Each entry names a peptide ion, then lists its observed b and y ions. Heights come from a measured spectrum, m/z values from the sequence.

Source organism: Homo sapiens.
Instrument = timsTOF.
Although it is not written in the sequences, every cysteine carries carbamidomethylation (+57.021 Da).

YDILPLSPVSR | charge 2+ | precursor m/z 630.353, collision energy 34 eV
279.098,48 (b(2))
392.182,100 (b(3))
458.272,36 (y(4))
505.266,31 (b(4))
545.304,86 (y(5))
658.388,41 (y(6))
755.441,86 (y(7))
868.525,34 (y(8))
899.487,34 (b(8))

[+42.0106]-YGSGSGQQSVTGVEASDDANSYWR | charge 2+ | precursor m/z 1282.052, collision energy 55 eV
361.198,100 (y(2))
524.262,23 (y(3))
611.294,33 (y(4))
725.337,42 (y(5))
796.374,52 (y(6))
911.401,37 (y(7))
993.427,23 (b(10))
1113.460,14 (y(9))
1151.496,27 (b(12))
1379.607,11 (b(14))

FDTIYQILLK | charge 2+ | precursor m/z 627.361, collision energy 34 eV
260.197,61 (y(2))
364.150,63 (b(3))
373.281,56 (y(3))
477.234,10 (b(4))
614.424,36 (y(5))
777.487,56 (y(6))
881.440,21 (b(7))
890.571,49 (y(7))
991.619,100 (y(8))
1106.646,7 (y(9))
1107.609,27 (b(9))

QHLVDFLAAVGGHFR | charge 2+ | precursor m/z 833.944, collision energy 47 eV
266.125,29 (b(2))
322.187,75 (y(2))
379.209,15 (b(3))
459.246,57 (y(3))
478.277,33 (b(4))
573.289,8 (y(5))
593.304,41 (b(5))
672.358,65 (y(6))
740.373,28 (b(6))
743.395,61 (y(7))
814.432,100 (y(8))
927.516,55 (y(9))
995.531,8 (b(9))
1074.584,65 (y(10))
1189.611,21 (y(11))
1288.680,6 (y(12))
1401.764,7 (y(13))